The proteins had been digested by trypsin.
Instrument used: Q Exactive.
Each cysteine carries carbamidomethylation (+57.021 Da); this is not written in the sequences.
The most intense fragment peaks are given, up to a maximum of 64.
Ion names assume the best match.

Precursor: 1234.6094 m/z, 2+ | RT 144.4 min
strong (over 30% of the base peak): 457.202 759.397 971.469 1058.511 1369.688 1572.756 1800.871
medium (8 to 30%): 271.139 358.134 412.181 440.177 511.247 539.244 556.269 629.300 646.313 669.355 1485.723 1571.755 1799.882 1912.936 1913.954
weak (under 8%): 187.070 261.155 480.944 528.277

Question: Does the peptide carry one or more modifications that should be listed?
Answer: No, none.

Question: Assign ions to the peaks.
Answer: y3 at 261.16; y6 at 646.31; y7 at 759.40; y9 at 971.47; y10 at 1058.51; y13 at 1369.69; y15 at 1571.76; y17 at 1799.88; y18 at 1912.94; b2 at 187.07; b4 at 358.13; b5 at 457.20; b6 at 556.27; b7 at 669.36; b5-NH3 at 440.18; b6-NH3 at 539.24; a6 at 528.28; GNV internal at 271.14; y15 13C at 1572.76; y17 13C at 1800.87; y18 13C at 1913.95

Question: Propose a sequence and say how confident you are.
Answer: GEGNVVIDLSDPTLSPDIQEQGGK
Conf.: 99%

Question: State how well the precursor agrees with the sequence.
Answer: By calculation the m/z is 1234.6112, which means an error of -1.4 ppm.

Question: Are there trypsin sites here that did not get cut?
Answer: None were missed.

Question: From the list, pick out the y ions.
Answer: y3, y6, y7, y9, y10, y13, y15, y17 and y18.

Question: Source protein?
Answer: Fimbrial assembly protein PilQ (pilQ, P34750), residues 174 to 197.